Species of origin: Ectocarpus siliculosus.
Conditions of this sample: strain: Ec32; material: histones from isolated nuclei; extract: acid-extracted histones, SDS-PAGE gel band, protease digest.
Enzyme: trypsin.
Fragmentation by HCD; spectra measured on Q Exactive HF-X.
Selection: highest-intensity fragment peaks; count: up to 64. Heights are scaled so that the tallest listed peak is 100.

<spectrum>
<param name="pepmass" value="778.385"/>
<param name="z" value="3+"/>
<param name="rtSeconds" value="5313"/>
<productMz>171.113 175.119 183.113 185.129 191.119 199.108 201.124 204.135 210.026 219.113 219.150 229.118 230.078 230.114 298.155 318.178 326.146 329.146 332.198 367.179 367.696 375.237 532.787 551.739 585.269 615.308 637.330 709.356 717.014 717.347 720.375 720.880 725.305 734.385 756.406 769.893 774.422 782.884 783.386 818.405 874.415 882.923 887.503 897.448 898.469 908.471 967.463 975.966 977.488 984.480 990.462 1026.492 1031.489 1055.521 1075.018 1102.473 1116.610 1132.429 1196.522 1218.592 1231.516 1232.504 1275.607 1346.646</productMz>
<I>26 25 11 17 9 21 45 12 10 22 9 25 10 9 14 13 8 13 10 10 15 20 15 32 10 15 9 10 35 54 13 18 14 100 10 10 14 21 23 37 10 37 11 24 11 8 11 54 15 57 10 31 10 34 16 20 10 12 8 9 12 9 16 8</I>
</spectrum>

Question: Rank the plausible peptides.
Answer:
- LAPTWEAFAEEVERDASLNGK - 99%

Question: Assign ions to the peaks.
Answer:
975.97: y17++
717.35: y19+++ isotope
818.41: y15++
882.92: y16++
717.01: y19+++
1026.49: y18++
783.39: y14++ isotope
782.88: y14++
185.13: b2
1075.02: y19++
318.18: y3
204.14: y2
874.42: y16-NH3++
585.27: int. PTWEA
709.36: y13++
1346.65: y12